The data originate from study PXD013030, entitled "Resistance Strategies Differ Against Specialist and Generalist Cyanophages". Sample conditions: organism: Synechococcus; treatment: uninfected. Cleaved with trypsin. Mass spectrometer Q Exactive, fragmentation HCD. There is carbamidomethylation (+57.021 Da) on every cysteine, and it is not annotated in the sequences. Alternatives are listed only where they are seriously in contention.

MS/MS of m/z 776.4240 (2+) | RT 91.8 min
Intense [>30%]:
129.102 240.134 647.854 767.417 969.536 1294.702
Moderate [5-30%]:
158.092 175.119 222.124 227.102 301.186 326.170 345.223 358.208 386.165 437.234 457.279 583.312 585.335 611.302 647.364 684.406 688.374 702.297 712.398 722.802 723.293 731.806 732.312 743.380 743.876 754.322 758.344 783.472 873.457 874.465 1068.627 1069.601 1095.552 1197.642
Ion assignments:
y3 301.186
y4 358.208
y5 457.279
y6 585.335
y7 684.406
y8 783.472
y10 969.536
y12 1197.642
y13 1294.702
y13++ 647.854
b5 583.312
y1-H2O 129.102
b2-H2O 240.134
parent-H2O++ 767.417
PQ(deam) internal 227.102
PQ(deam)V internal 326.170
PQ(deam)VGEV internal 611.302
Top hit: EKPQ(deam)VGEVVQVGPGK
Probability: 90%
Formula: C68H114N18O23
Precursor error: +1.9 ppm
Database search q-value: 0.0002
Precursor neutral mass: 1550.833 Da
Order taken from the database: E1-K2, Q4-V5, G6-E7, P13-K15